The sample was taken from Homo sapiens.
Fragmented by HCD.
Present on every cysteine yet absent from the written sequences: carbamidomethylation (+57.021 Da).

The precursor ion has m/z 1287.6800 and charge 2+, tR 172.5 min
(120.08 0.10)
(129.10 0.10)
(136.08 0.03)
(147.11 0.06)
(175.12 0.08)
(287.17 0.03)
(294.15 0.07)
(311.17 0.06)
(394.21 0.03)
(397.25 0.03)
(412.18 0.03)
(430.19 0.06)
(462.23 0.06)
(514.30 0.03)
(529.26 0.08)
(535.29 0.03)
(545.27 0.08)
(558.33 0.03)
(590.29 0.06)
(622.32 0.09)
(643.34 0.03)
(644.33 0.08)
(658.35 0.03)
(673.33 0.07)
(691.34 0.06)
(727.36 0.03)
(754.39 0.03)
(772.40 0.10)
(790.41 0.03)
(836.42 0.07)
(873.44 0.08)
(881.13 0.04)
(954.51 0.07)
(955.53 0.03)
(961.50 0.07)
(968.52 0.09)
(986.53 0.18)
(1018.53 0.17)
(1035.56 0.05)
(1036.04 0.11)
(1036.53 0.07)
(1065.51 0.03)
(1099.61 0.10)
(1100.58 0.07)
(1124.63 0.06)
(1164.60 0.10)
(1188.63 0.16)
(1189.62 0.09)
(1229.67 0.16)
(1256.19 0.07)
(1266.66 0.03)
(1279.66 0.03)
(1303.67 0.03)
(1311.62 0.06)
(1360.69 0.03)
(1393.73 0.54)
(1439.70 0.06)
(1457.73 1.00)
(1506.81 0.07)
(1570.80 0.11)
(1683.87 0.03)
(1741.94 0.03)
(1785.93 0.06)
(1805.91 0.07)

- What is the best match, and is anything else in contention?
  FTGGVQTVTLIPGDGIGPEISAAVM[+15.9949]K (prob. 90%)

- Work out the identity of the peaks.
  1457.73 [y15]; 1393.73 [y15-CH4SO]; 986.53 [b10-H2O]; 1018.53 [y10]; 1188.63 [y12]; 1570.80 [y16]; 1099.61 [b11-H2O]; 772.40 [b8-H2O]; 129.10 [y1-H2O]; 120.08 [F immonium]; 622.32 [y6]; 873.44 [b9-H2O]; 1100.58 [b11-NH3]; 673.33 [b7-H2O]; 1506.81 [y16-CH4SO]; 294.15 [y2]; 961.50 [y9]; 147.11 [y1]; 691.34 [b7]; 1439.70 [y15-H2O]; 590.29 [b6]; 462.23 [b5]; 1124.63 [y12-CH4SO]; 790.41 [b8]; 1683.87 [y17]; 1360.69 [y14]; 558.33 [y6-CH4SO]; 535.29 [y5]; 1303.67 [y13]

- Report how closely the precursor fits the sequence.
  From the calculated m/z, 1287.6778, an error of +1.7 ppm follows.

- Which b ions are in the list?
  b5, b6, b7 and b8.